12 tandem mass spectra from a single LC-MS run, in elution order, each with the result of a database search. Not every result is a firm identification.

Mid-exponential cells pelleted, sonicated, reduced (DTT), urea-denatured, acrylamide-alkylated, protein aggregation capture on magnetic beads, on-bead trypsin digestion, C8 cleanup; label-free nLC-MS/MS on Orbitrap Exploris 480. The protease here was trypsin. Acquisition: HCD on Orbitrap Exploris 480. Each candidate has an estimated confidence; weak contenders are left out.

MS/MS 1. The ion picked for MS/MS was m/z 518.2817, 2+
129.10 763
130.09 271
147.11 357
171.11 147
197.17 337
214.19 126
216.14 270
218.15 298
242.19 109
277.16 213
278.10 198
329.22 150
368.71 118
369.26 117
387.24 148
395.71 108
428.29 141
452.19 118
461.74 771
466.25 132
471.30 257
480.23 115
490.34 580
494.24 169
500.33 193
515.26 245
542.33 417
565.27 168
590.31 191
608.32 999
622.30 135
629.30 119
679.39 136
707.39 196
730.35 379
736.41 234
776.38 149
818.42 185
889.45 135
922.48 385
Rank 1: IGEGHAGPVAK, 0.90
Fragment annotation:
147.11,y1
218.15,y2
471.30,y5
542.33,y6
679.39,y7
736.41,y8
368.71,y8²⁺
922.48,y10
461.74,y10²⁺
171.11,b2
494.24,b5
565.27,b6
622.30,b7
818.42,b9
889.45,b10
129.10,y1-H2O
130.09,y1-NH3
466.25,a5

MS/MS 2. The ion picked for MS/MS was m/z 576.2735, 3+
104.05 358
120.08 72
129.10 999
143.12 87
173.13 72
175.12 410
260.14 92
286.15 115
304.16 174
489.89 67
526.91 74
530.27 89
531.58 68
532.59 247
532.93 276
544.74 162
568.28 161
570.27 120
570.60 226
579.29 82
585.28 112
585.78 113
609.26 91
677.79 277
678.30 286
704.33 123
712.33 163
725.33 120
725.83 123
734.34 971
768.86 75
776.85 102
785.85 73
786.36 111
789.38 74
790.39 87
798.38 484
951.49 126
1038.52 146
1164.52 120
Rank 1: MKLHELYPFPEER with a calcium ion in place of two protons (+37.947 Da) (unlocalised), 0.90
Fragment annotation:
175.12,y1
304.16,y2
609.26,y9²⁺
677.79,y10²⁺
734.34,y11²⁺
489.89,y11³⁺
798.38,y12²⁺
532.59,y12³⁺
260.14,b2
712.33,b11²⁺
776.85,b12²⁺
286.15,y2-H2O
725.33,y11-H2O²⁺
725.83,y11-NH3²⁺
789.38,y12-H2O²⁺
570.27,p-H2O³⁺
104.05,M immonium
120.08,F immonium
532.93,y12³⁺+i
570.60,p-H2O³⁺+i
678.30,y10²⁺+i

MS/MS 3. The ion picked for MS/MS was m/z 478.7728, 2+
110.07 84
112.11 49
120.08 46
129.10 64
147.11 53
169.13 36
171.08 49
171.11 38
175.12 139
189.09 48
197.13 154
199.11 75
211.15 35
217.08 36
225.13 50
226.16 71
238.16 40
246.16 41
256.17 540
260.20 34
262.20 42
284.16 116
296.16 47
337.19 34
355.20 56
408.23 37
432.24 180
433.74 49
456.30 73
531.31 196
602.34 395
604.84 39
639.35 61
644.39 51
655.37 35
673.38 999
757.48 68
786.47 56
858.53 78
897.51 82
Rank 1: ST[-18.0106]IAAVWAR, 0.55; alternatively S[-18.0106]TIAAVWAR, 0.35
The fragments leave the site open.
Fragment annotation (best match):
175.12,y1
246.16,y2
432.24,y3
531.31,y4
602.34,y5
673.38,y6
786.47,y7
171.08,b2
284.16,b3
355.20,b4
408.23,b5-H2O
256.17,a3
169.13,internal-T[-18.0106]I-CO
171.11,internal-AV
197.13,internal-T[-18.0106]I

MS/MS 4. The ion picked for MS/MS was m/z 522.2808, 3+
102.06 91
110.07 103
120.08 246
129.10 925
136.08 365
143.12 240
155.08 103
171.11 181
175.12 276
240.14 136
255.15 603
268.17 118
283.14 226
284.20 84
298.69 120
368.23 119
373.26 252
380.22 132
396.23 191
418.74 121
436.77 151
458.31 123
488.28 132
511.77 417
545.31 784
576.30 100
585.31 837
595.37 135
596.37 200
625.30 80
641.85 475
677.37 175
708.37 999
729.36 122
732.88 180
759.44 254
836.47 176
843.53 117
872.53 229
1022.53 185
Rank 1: GAT[-18.0106]ALFGEKYGDVVR, 0.85
Fragment annotation:
175.12,y1
373.26,y3
488.28,y4
545.31,y5
708.37,y6
836.47,y7
418.74,y7²⁺
1022.53,y9
511.77,y9²⁺
585.31,y10²⁺
641.85,y11²⁺
677.37,y12²⁺
283.14,b4
396.23,b5
729.36,b8
576.30,y10-H2O²⁺
255.15,a4
368.23,a5
155.08,internal-AT[-18.0106]
268.17,internal-T[-18.0106]AL
102.06,E immonium
120.08,F immonium
136.08,Y immonium

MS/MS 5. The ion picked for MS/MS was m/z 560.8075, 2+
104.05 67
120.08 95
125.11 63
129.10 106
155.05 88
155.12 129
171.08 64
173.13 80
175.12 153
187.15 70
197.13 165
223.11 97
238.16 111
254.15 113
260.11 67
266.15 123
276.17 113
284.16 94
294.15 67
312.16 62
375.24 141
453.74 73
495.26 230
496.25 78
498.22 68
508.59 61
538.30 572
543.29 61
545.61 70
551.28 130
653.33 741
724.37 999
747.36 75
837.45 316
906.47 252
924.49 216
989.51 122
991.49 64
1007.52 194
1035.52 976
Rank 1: LT[-18.0106]SLADYVTR, 0.80; alternatively LTS[-18.0106]LADYVTR, 0.05
The fragments leave the site open.
Fragment annotation (best match):
175.12,y1
276.17,y2
375.24,y3
538.30,y4
653.33,y5
724.37,y6
837.45,y7
924.49,y8
1007.52,y9
197.13,b2
284.16,b3
906.47,y8-H2O
453.74,y8-H2O²⁺
989.51,y9-H2O
495.26,y9-H2O²⁺
266.15,b3-H2O
171.08,internal-T[-18.0106]S

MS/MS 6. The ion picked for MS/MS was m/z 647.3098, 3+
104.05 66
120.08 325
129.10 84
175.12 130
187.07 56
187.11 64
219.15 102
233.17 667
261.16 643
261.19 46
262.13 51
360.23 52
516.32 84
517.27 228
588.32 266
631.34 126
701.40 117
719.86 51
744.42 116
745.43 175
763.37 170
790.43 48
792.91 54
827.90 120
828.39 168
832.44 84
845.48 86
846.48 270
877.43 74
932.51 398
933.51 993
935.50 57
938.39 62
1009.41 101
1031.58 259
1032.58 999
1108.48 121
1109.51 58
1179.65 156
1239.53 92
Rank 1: ADVESGEIDAVMLAGTSPR with a sodium ion in place of a proton (+21.982 Da) (unlocalised), 0.90
Fragment annotation:
175.12,y1
517.27,y5
588.32,y6
701.40,y7
832.44,y8
719.86,y14²⁺
763.37,y15²⁺
827.90,y16²⁺
877.43,y17²⁺
187.07,b2
938.39,b9
1009.41,b10
1108.48,b11
1239.53,b12
104.05,M immonium
828.39,y16²⁺+i

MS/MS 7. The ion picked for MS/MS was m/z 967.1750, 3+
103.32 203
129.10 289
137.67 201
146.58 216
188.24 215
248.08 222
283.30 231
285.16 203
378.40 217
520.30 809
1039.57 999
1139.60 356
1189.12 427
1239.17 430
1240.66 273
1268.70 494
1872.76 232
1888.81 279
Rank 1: SMGFVVDTPRPGMAAITGAPPELTVGQAK with an M+1 precursor, 0.60
Fragment annotation:
1039.57,y10
520.30,y10²⁺
1268.70,y13
1139.60,y23²⁺
1189.12,y24²⁺
129.10,y1-H2O
285.16,internal-VGQ

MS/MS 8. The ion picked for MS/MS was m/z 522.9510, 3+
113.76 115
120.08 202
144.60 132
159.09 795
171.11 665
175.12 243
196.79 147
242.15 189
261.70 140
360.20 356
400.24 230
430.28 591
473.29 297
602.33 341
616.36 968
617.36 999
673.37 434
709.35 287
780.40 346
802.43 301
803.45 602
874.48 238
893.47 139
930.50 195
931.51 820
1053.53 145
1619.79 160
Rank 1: SPDPVAAAALAELGGAR with an M+1 precursor, 0.90
Fragment annotation:
175.12,y1
360.20,y4
473.29,y5
602.33,y6
673.37,y7
709.35,b8
780.40,b9
893.47,b10

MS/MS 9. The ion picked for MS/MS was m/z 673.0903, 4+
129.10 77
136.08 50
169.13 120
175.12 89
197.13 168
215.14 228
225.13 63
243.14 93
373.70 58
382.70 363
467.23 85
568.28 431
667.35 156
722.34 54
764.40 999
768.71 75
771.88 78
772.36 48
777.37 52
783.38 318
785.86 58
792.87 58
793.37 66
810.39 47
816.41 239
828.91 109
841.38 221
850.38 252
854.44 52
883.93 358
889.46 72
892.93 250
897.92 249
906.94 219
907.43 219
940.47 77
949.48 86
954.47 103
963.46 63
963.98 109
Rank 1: ELVTEYVMKGEPVEGIIPVTYER plus a potassium ion in place of a proton (+37.956 Da), site not determined, 0.40
Fragment annotation:
175.12,y1
467.23,y3
568.28,y4
667.35,y5
764.40,y6
382.70,y6²⁺
783.38,y20³⁺
816.41,y21³⁺
243.14,b2
850.38,b15²⁺
906.94,b16²⁺
963.46,b17²⁺
373.70,y6-H2O²⁺
225.13,b2-H2O
841.38,b15-H2O²⁺
897.92,b16-H2O²⁺
954.47,b17-H2O²⁺
215.14,a2
169.13,internal-PV-CO
197.13,internal-PV
136.08,Y immonium

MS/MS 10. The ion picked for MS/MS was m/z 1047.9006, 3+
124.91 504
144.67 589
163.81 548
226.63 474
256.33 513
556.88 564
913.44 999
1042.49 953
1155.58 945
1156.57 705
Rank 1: VSGKPNVEGITTQYALLTLLEGEEFLYR with an M+1 precursor, 0.60
Fragment annotation:
913.44,y7
1042.49,y8
1155.58,y9

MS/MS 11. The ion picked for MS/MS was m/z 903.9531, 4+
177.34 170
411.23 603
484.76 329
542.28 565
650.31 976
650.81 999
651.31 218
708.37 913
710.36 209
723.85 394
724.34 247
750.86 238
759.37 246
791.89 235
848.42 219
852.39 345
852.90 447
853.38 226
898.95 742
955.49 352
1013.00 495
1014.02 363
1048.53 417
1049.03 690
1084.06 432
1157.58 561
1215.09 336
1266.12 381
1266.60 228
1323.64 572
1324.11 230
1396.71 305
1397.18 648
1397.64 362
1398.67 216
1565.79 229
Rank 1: RLGFD[-18.0106]HIFDTDFAADLTIMEEGSEFLDRLTR, 0.35
Fragment annotation:
791.89,y13²⁺
848.42,y14²⁺
898.95,y15²⁺
955.49,y16²⁺
1013.00,y17²⁺
1048.53,y18²⁺
1084.06,y19²⁺
1157.58,y20²⁺
1215.09,y21²⁺
708.37,b6
411.23,b7²⁺
484.76,b8²⁺
542.28,b9²⁺
650.31,b11²⁺
723.85,b12²⁺
759.37,b13²⁺
852.39,b15²⁺
750.86,b13-NH3²⁺
650.81,b11²⁺+i
852.90,b15²⁺+i
1049.03,y18²⁺+i

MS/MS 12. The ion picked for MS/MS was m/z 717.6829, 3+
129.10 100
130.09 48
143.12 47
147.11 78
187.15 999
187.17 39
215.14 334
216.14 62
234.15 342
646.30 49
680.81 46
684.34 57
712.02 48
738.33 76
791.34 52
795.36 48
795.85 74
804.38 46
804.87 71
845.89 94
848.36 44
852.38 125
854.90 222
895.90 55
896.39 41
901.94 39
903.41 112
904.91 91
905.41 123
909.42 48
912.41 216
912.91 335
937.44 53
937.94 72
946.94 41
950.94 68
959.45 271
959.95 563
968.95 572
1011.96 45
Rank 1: TLLDTGFQLLQYLEEDSK with a calcium ion in place of two protons (+37.947 Da); the site is not settled, 0.40
Fragment annotation:
147.11,y1
234.15,y2
804.38,y13²⁺
854.90,y14²⁺
912.41,y15²⁺
968.95,y16²⁺
646.30,y16³⁺
215.14,b2
129.10,y1-H2O
130.09,y1-NH3
216.14,y2-H2O
795.36,y13-H2O²⁺
795.85,y13-NH3²⁺
845.89,y14-H2O²⁺
903.41,y15-H2O²⁺
959.95,y16-H2O²⁺
187.15,a2
712.02,p-NH3³⁺
912.91,y15²⁺+i